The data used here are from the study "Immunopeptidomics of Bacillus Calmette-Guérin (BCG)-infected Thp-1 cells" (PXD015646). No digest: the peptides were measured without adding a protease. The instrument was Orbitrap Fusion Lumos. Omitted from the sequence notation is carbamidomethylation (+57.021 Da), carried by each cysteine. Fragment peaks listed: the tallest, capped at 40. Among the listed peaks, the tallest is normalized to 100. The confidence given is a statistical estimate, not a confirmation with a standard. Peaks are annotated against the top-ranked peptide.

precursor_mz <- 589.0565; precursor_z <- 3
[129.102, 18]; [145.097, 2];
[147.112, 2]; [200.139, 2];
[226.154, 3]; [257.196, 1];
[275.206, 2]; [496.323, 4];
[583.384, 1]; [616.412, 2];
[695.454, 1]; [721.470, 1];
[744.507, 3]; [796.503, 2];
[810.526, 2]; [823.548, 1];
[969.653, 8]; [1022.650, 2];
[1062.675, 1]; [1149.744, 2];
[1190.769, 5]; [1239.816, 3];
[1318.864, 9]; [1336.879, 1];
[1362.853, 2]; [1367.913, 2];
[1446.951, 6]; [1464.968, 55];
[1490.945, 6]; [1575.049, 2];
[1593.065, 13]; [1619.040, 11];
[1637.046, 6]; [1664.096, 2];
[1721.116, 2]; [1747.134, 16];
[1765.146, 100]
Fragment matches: y(1) +K at 147.11, y(2) +K at 275.21, y(6) at 616.41, y(7) +K at 744.51, y(9) +PK at 969.65, y(12) +AAK at 1239.82, y(13) +K at 1367.91, y(14) +P at 1464.97, y(15) +K at 1593.07, y(16) +A at 1664.10, b(8) at 796.50, b(11) +PKK at 1149.74, b(14) +AAA at 1362.85, b(15) +K at 1490.95, b(16) +K at 1619.04, y(1)-H2O at 129.10, y(2)-H2O at 257.20, a(2) at 145.10, precursor-NH3(3+) at 583.38, precursor at 1765.15, int(PKAAK) at 496.32
Sequence: TAKPKAAKPKKAAAKKK
Confidence: 65%
Runners-up: KTAKPKAAKPKKAAAKK, probability 30%
Measured neutral mass: 1764.148 Da